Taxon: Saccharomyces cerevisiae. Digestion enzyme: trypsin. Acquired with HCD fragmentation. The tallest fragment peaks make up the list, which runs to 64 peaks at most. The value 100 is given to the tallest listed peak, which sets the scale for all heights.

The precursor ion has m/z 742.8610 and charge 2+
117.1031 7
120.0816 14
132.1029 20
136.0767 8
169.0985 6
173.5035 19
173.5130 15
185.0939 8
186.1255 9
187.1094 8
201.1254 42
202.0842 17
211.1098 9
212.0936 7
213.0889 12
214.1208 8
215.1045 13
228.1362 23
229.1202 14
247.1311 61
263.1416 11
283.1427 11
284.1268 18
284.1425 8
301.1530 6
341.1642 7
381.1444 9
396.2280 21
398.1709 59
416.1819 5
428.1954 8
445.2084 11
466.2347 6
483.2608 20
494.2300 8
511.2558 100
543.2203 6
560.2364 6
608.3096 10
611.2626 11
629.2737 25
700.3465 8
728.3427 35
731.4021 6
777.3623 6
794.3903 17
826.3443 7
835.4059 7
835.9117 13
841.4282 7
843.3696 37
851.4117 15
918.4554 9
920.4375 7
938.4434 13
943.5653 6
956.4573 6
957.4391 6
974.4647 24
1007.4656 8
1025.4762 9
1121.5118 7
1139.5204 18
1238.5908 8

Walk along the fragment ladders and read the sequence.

Precursor m/z 742.8610 at 2+ works out to 1483.707 Da neutral mass.

Reading from the C-terminal end, the y series starts at water plus a proton (19.018):
y1 132.1029: +113.0851 = L/I
y2 247.1311: +115.0282 = D
y(n) 974.4647: +727.3336 = a gap of unknown composition
Taking the last y ion from MH+ leaves 510.25 = a gap of unknown composition

Reading the b ions from the N-terminus, with a proton (1.007) as the start:
b2 213.0889: +212.0816 = a gap that fits D + P (order open)
b3 284.1268: +71.0379 = A
b4 398.1709: +114.0441 = N
b5 511.2558: +113.0849 = L/I
b6 608.3096: +97.0538 = P
b7 794.3903: +186.0807 = W
b8 851.4117: +57.0214 = G
b9 938.4434: +87.0317 = S
b10 1025.4762: +87.0328 = S
b11 1139.5204: +114.0442 = N
b12 1238.5908: +99.0704 = V
What is left from the last b ion to MH+ less water: 228.11 = a gap that fits D + L/I, or E + V (order open)

Combined: [212.0816 Da]ANLPWGSSNVDL. These steps give only the mass of each gap. L is written for L/I.

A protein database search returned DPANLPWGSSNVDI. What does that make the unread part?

Gap 212.0816 -> DP (212.080)
The whole peptide comes to 1483.694 Da, against 1483.707 measured.

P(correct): 0.99
Labelled peaks:
ion	m/z
y1	132.10
y2	247.13
y9	974.46
b2	213.09
b3	284.13
b4	398.17
b5	511.26
b6	608.31
b7	794.39
b8	851.41
b9	938.44
b10	1025.48
b11	1139.52
b12	1238.59
y2-18	229.12
y9-18	956.46
y9-17	957.44
b4-17	381.14
b5-17	494.23
b7-17	777.36
b9-18	920.44
b10-18	1007.47
b11-18	1121.51
a2	185.09
a5	483.26
internal PA	169.10
internal NV-28	186.13
internal VD-28	187.11
internal SN	202.08
internal NV	214.12
internal VD	215.10
internal NL	228.14
internal PAN	283.14
internal PW	284.14
internal SNV	301.15
internal PWG	341.16
internal PANL	396.23
internal SNVD	416.18
internal PWGS	428.20
internal PWGSSN	629.27